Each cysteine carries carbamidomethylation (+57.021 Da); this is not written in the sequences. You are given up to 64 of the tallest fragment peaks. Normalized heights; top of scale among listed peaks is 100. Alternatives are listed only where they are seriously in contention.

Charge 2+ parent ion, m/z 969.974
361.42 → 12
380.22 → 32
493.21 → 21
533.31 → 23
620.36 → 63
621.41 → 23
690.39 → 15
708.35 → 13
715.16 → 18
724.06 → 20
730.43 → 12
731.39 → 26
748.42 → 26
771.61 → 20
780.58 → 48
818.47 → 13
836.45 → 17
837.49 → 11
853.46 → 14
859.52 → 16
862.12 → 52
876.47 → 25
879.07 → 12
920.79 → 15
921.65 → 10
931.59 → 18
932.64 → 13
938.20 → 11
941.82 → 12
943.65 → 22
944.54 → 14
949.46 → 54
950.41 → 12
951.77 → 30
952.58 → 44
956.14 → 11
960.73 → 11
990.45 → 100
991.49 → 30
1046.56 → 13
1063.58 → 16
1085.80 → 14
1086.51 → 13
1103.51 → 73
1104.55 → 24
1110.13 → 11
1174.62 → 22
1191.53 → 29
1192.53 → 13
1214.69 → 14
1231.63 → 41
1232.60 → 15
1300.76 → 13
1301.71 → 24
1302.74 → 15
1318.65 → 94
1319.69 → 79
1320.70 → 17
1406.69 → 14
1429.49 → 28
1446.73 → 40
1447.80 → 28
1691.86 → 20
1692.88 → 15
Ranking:
1) SEYIQSQLNQQSGDITK (99%)
Modified residues: none
Formula: C81H131N23O32
Calculated mass: 1937.9330 Da
Share of listed intensity explained: 69%
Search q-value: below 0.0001
From protein: Uncharacterized protein (A0A8W8KMN9)
Peak annotations: y9 = 990.45; y12 = 1318.65; y10 = 1103.51; y6 = 620.36; b8 = 949.46; y15²⁺ = 862.12; y14²⁺ = 780.58; y11 = 1231.63; y13 = 1446.73; b3 = 380.22; y9 M+1 = 991.49; b10 = 1191.53; y13 M+1 = 1447.80; y7-NH3 = 731.39; y7 = 748.42; y8 = 876.47; b11-H2O or y12-NH3 = 1301.71; y10 M+1 = 1104.55; y5 = 533.31; b10-NH3 = 1174.62; b4 = 493.21; y13²⁺ = 724.06; b15 = 1691.86; y14-H2O²⁺ = 771.61; b7 = 836.45; b9 = 1063.58; y11 M+1 = 1232.60; b6-H2O = 690.39; b15 M+1 = 1692.88; b12 = 1406.69; y10-NH3 = 1086.51; b6 = 708.35; b10 M+1 = 1192.53; b7-H2O = 818.47; b9-NH3 = 1046.56; y7-H2O = 730.43; b8 M+1 = 950.41; b7 M+1 = 837.49

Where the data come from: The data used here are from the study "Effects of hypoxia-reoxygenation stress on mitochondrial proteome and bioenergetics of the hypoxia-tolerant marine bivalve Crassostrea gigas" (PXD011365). The sample originates from Magallana gigas. Experimental condition: material: gill mitochondria; extract: phosphoprotein-enriched mitochondrial proteins. The peptides come from proteins digested with trypsin. Fragment m/z values are accurate only to about 0.5.